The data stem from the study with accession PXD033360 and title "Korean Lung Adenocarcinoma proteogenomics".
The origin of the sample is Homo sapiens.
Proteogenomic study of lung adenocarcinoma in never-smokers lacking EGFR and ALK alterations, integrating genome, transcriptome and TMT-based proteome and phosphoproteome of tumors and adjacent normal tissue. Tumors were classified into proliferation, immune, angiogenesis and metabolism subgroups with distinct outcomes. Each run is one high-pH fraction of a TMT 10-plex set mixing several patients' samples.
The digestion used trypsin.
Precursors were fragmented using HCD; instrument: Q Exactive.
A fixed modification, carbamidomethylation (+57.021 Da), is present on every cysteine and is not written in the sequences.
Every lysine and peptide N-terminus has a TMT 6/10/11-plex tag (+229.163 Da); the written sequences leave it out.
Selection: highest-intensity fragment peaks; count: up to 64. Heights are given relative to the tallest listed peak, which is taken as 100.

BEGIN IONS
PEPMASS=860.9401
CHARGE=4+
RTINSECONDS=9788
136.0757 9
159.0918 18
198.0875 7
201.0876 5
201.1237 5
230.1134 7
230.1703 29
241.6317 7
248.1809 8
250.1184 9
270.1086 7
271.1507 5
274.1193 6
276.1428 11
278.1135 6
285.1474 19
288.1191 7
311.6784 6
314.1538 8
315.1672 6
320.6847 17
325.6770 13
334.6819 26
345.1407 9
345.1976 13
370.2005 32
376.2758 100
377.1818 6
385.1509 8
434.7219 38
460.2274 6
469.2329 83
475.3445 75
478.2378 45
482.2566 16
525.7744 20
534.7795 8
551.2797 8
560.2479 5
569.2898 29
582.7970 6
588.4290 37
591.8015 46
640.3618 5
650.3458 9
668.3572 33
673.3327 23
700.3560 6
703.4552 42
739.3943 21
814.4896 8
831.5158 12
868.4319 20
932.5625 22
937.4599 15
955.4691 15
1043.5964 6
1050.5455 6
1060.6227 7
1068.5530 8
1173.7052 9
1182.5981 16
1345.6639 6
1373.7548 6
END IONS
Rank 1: DHSVAESLNYVASWNM[Oxidation]SMLQTQDLVK
Chance of being right: 60%
Could also be: DHSVAESLNYVASWNMSM[Oxidation]LQTQDLVK - 40%
Source protein: Delta(3,5)-Delta(2,4)-dienoyl-CoA isomerase, mitochondrial (ECH1, Q13011)
Species: Homo sapiens
Interpreted peaks for the leading candidate:
m/z 136.0757: imm Y
m/z 159.0918: imm W
m/z 201.0876: internal AE
m/z 201.1237: internal SL
m/z 230.1134: internal QT
m/z 230.1703: intact tag
m/z 241.6317: b2^2+
m/z 250.1184: internal NY-CO
m/z 270.1086: internal AES-H2O
m/z 274.1193: internal SW
m/z 276.1428: b3-H2O^2+
m/z 278.1135: internal NY
m/z 285.1474: b3^2+
m/z 288.1191: internal AES
m/z 315.1672: internal SLN
m/z 325.6770: b4-H2O^2+
m/z 334.6819: b4^2+
m/z 345.1407: internal TQD
m/z 345.1976: b1
m/z 370.2005: b5^2+
m/z 376.2758: y1
m/z 377.1818: internal NYV
m/z 434.7219: b6^2+
m/z 469.2329: b7-H2O^2+
m/z 475.3445: y2
m/z 478.2378: b7^2+
m/z 482.2566: b2
m/z 525.7744: b8-H2O^2+
m/z 534.7795: b8^2+
m/z 551.2797: b3-H2O
m/z 569.2898: b3
m/z 582.7970: b9-H2O^2+
m/z 588.4290: y3
m/z 591.8015: b9^2+
m/z 640.3618: a4
m/z 650.3458: b4-H2O
m/z 668.3572: b4
m/z 673.3327: b10^2+
m/z 703.4552: y4
m/z 739.3943: b5
m/z 814.4896: y5-NH3
m/z 831.5158: y5
m/z 868.4319: b6
m/z 932.5625: y6
m/z 937.4599: b7-H2O
m/z 955.4691: b7
m/z 1043.5964: y7-NH3
m/z 1050.5455: b8-H2O
m/z 1060.6227: y7
m/z 1068.5530: b8
m/z 1173.7052: y8
m/z 1182.5981: b9
m/z 1345.6639: b10
m/z 1373.7548: y10-H2O